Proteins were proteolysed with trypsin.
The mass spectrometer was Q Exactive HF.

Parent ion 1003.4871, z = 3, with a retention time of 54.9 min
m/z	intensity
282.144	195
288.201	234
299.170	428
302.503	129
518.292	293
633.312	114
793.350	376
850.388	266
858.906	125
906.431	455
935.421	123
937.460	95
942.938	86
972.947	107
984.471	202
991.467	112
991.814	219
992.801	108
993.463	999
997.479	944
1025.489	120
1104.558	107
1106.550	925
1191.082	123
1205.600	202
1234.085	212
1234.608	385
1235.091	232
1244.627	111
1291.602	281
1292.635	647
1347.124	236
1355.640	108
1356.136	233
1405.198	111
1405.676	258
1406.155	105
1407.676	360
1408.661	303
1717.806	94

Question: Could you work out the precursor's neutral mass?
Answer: Subtract 1.00728 from the m/z and multiply the result by 3: 3007.439 Da.

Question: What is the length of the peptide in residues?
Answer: It has 27 residues.

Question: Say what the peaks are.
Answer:
282.144: b3-NH3
288.201: y2
299.170: b3
518.292: y4
633.312: y5
793.350: y6
850.388: b16-NH3 2+
858.906: b16 2+
906.431: y7
942.938: b18-H2O 2+
993.463: y8
997.479: p-H2O 3+
1025.489: b10-NH3
1104.558: y19 2+
1106.550: y9
1205.600: y10
1234.085: y22 2+
1291.602: y23 2+
1292.635: y11
1347.124: y24-NH3 2+
1355.640: y24 2+
1356.136: y24 2+ isotope
1405.198: y25 2+
1407.676: y12
1408.661: b26-H2O 2+

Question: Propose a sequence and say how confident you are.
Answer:
#1 QAVQDSGDKLTQSDKDSVLSLC(+57.02)DETIR (0.99)